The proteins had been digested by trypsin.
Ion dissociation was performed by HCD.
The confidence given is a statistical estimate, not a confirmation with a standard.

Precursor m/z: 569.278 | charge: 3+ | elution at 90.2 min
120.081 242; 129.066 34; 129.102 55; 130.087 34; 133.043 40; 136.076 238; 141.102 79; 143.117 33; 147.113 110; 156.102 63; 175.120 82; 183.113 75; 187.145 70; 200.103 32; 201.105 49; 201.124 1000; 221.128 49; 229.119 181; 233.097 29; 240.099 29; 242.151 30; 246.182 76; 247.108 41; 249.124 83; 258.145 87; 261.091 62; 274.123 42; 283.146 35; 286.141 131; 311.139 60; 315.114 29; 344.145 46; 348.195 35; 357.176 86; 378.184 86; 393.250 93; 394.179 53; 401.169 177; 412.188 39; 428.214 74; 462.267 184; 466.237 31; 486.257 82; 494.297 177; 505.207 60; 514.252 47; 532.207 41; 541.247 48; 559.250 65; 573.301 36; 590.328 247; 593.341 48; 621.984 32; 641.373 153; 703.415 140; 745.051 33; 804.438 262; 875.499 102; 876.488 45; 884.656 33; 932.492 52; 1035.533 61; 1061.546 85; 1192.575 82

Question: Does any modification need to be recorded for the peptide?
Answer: No reportable modification.

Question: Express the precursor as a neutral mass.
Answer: The expression (m/z − 1.00728) × 3 evaluates to 1704.812 Da.

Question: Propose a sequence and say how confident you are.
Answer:
- DIDGIMEQYFTFVK: 99%

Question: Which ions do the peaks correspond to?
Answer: 120.081 [immonium F] | 129.102 [y1-H2O+] | 130.087 [y1-NH3+] | 136.076 [immonium Y] | 147.113 [y1+] | 201.124 [a2+] | 221.128 [FT-CO internal] | 229.119 [b2+] | 233.097 [ME-CO internal] | 246.182 [y2+] | 249.124 [FT internal] | 261.091 [ME internal] | 283.146 [YF-CO internal] | 286.141 [IDG internal] | 311.139 [YF internal] | 344.145 [b3+] | 348.195 [TFV internal] | 393.250 [y3+] | 394.179 [YFT-H2O internal] | 401.169 [b4+] | 412.188 [YFT internal] | 486.257 [a5+] | 494.297 [y4+] | 514.252 [b5+] | 641.373 [y5+] | 804.438 [y6+] | 932.492 [y7+] | 1061.546 [y8+] | 1192.575 [y9+]

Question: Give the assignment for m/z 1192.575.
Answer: The signal at m/z 1192.575 corresponds to y9+, namely the last 9 residues (MEQYFTFVK), charge 1+.

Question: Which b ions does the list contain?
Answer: b2, b3, b4 and b5.

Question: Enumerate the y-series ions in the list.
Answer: y1, y2, y3, y4, y5, y6, y7, y8 and y9.

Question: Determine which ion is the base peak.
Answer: m/z 201.124 is due to a2+, that is, the first 2 residues (DI), charge 1+, minus CO.